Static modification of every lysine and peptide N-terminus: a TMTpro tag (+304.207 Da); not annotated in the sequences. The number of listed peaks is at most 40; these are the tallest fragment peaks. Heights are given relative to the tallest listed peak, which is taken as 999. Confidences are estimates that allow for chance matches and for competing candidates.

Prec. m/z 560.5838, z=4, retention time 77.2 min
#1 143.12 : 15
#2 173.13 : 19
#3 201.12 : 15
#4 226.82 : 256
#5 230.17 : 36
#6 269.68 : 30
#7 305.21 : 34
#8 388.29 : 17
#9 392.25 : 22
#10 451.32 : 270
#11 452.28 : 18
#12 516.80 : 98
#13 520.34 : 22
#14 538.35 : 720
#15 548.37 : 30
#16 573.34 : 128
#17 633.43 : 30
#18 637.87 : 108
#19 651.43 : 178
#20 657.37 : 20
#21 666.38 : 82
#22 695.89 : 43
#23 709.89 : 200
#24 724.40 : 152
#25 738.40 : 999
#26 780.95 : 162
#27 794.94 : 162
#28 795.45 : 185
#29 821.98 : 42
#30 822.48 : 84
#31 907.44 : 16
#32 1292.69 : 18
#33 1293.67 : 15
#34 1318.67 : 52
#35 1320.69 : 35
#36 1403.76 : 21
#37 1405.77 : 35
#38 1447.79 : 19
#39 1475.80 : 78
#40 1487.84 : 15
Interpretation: SLLREEIEGSGILSK (0.99)
Modifications: only the fixed ones | Mass error: -0.9 ppm | Share of listed intensity explained: 80% | Bond coverage: 11 of 14 | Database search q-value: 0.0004 | Observed mass: 2238.306 Da | Order not fixed by the main ion series: L2-E5
Peak assignments:
y1: 451.32
y2: 538.35
y2^2: 269.68
y3: 651.43
b1: 392.25
b5^2: 452.28
b6^2: 516.80
b7^2: 573.34
b8^2: 637.87
b9^2: 666.38
b10^2: 709.89
b11: 1475.80
b11^2: 738.40
b12^2: 794.94
y2-H2O: 520.34
y3-H2O: 633.43
y11-H2O: 1447.79
y11-H2O^2: 724.40
b9-H2O^2: 657.37
int LS-CO: 173.13
int LS: 201.12
intact tag: 305.21
b12^2 isotope: 795.45

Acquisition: Proteolysis was carried out with trypsin. Tandem mass spectra were obtained on Orbitrap Fusion Lumos.